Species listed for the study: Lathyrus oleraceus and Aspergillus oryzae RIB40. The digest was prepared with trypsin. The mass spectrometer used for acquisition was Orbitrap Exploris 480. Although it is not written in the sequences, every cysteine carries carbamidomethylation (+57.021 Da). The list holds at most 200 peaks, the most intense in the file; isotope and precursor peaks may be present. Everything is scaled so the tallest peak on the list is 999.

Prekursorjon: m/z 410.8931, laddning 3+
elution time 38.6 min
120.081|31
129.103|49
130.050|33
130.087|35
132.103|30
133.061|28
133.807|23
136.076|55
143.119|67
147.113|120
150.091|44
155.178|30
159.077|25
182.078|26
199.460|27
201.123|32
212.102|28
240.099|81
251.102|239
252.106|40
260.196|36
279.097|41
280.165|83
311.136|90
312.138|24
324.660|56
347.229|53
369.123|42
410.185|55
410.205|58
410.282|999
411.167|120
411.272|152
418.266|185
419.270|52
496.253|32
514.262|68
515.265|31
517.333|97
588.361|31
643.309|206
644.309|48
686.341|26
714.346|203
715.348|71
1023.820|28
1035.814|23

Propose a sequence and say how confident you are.
ERIDEAVASIK
Conf.: almost certain, 99%

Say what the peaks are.
m/z 129.10: y1-H2O
m/z 130.09: y1-NH3
m/z 147.11: y1
m/z 159.08: internal-AS
m/z 201.12: y4-NH3++
m/z 260.20: y2
m/z 347.23: y3
m/z 418.27: y4
m/z 419.27: y4 13C
m/z 496.25: b4-H2O
m/z 514.26: b4
m/z 515.27: b4 13C
m/z 517.33: y5
m/z 588.36: y6
m/z 643.31: b5
m/z 644.31: b5 13C
m/z 714.35: b6
m/z 715.35: b6 13C

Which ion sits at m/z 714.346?
The annotation at m/z 714.346 is b6, which stands for the first 6 residues (ERIDEA), charge 1+.

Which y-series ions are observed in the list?
y1, y2, y3, y4, y5 and y6.